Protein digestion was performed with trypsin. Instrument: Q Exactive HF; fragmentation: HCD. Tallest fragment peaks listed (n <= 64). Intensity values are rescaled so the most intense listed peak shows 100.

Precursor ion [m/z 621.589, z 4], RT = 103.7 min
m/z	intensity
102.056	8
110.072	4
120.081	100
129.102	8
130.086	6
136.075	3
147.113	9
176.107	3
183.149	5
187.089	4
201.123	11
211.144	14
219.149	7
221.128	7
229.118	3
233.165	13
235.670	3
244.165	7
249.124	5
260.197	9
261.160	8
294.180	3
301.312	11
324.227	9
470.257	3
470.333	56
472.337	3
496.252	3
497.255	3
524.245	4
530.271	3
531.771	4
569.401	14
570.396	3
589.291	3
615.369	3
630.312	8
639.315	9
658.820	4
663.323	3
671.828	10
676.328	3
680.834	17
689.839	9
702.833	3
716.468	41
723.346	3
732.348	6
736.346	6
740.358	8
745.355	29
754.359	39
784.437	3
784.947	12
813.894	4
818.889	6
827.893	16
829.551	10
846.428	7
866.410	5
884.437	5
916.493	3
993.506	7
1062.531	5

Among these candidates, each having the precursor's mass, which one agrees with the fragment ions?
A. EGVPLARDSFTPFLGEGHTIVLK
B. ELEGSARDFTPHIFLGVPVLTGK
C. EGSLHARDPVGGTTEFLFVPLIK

EGSLHARDPVGGTTEFLFVPLIK (C). Matched b and y fragment ions: 2 for A, 1 for B and 16 for C.

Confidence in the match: 0.99
Annotation: 120.08 [imm(F)]; 470.33 [y4+]; 716.47 [y6+]; 754.36 [b15++]; 745.36 [b15-H2O++]; 680.83 [b14-H2O++]; 827.89 [b16++]; 211.14 [PL internal]; 569.40 [y5+]; 233.17 [FL-CO internal]; 201.12 [SL internal]; 829.55 [y7+]; 689.84 [b14++]; 147.11 [y1+]; 260.20 [y2+]; 639.32 [b13++]; 324.23 [PLI internal]; 630.31 [b13-H2O++]; 102.06 [a1+]; 129.10 [y1-H2O+]; 261.16 [FL internal]; 818.89 [b16-H2O++]; 130.09 [y1-NH3+]; 866.41 [b8+]; 884.44 [b17++]; 183.15 [PL-CO internal]; 1062.53 [b10+]; 531.77 [b10++]; 110.07 [imm(H)]; 524.25 [b5+]; 496.25 [a5+]; 235.67 [y4++]